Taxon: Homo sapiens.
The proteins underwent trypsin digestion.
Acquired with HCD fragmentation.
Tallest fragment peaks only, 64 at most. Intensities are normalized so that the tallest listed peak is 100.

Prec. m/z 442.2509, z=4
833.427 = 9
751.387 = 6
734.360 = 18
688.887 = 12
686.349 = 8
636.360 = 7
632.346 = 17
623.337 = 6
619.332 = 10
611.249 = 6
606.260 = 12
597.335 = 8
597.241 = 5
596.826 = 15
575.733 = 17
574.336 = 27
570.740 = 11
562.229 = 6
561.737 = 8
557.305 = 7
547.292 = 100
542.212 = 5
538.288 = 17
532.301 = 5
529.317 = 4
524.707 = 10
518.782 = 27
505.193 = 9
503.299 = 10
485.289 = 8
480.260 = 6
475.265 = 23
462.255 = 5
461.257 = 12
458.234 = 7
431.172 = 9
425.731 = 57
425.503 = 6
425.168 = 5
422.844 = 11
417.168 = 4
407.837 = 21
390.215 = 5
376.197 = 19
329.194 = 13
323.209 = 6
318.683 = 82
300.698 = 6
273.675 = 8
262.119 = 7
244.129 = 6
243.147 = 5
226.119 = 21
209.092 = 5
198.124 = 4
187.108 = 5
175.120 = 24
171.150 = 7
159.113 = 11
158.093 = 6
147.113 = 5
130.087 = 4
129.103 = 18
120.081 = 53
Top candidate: FNKLAVGSVVDSAFRR
Match confidence: 99%
Modified residues: none
Elemental formula: C79H128N24O22
Calculated monoisotopic mass: 1764.9635 Da
Intensity explained: 70%
Stretches of unproven order: F1-N2, S12-R15
Marked peaks:
- 547.29: y10^2
- 318.68: y5^2
- 425.73: y7^2
- 120.08: immonium F
- 574.34: b5
- 518.78: y9^2
- 175.12: y1
- 475.27: y8^2
- 226.12: int. VGS-H2O
- 376.20: y6^2
- 734.36: y6-NH3
- 538.29: y10-H2O^2
- 632.35: y12^2
- 596.83: y11^2
- 688.89: y13^2
- 159.11: int. SV-CO
- 619.33: y5-NH3
- 503.30: b4
- 833.43: y7-NH3
- 485.29: b4-H2O
- 636.36: y5
- 262.12: b2
- 557.31: b5-NH3
- 158.09: y1-NH3
- 751.39: y6
- 623.34: y12-H2O^2
- 244.13: int. VGS
- 187.11: int. SV
- 243.15: b4-H2O^2
- 390.22: b3
- 532.30: y4-NH3